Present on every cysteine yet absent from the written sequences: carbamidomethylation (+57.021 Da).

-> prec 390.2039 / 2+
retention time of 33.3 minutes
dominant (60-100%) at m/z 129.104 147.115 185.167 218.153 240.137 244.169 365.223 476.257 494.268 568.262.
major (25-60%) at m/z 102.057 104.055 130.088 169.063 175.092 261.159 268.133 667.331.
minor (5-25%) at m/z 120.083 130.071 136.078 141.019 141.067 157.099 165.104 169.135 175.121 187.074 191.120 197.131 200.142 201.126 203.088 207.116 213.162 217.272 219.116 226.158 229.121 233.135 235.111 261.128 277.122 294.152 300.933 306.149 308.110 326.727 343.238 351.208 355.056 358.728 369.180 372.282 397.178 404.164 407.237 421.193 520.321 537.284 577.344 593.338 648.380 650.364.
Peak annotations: 102.057 -> a1; 120.083 -> Imm-F; 129.104 -> y1-H2O; 130.088 -> y1-NH3; 147.115 -> y1; 157.099 -> GV internal; 169.063 -> b2-H2O; 187.074 -> b2; 191.120 -> FA-CO internal; 200.142 -> y2-H2O; 201.126 -> y2-NH3; 218.153 -> y2; 219.116 -> FA internal; 229.121 -> VE internal; 268.133 -> b3-H2O; 277.122 -> EF internal; 365.223 -> y3; 397.178 -> b4-H2O; 476.257 -> y4-H2O; 494.268 -> y4; 593.338 -> y5; 650.364 -> y6
Rank 1: EGVEFAK, highly likely
Modifications: none; Theoretical neutral mass: 778.3861 Da; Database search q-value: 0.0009; Stretches of unproven order: none

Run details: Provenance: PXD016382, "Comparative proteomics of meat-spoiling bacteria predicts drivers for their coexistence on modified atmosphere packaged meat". Recorded for this sample: material: bacterial cells; medium: meat simulation medium; time: exponential growth phase. Digest: trypsin. Run on Q Exactive HF-X, fragmented with HCD.